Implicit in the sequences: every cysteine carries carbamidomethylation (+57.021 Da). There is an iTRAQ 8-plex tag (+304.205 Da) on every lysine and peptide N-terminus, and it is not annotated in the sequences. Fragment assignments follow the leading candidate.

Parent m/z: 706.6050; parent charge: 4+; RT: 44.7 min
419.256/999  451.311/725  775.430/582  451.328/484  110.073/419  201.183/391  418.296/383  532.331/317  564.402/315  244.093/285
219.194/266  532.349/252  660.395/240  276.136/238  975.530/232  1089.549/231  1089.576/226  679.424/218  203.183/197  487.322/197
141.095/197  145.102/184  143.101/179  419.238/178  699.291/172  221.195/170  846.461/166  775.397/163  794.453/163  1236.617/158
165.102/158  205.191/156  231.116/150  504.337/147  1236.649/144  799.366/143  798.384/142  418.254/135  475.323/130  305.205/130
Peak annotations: 244.093 QD internal | 276.136 FQ internal | 419.256 b1 | 451.311 y1 | 504.337 a2 | 532.331 b2 | 564.402 y2 | 660.395 b3 | 679.424 y3 | 775.430 b4 | 794.453 y4 | 846.461 b5 | 1089.549 b7 | 1236.617 b8
Peptide: NLQDAENFFQFQGDADDLK
Confidence: 0.99
Calculated monoisotopic mass: 2822.3973 Da
Precursor error: -2.3 ppm
Share of listed intensity explained: 46%
Bond coverage: 11 of 18
From protein: Spectrin beta chain (SPTB, A0ABI8ABE0)
Position in protein: 738-756
Species: Felis catus

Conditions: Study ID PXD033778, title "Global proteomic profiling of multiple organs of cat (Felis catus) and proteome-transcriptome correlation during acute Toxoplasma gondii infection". Material from Felis catus was analysed. Sample details: time: 7 days post-infection. Digestion protease: trypsin. Analysis was carried out on TripleTOF 5600.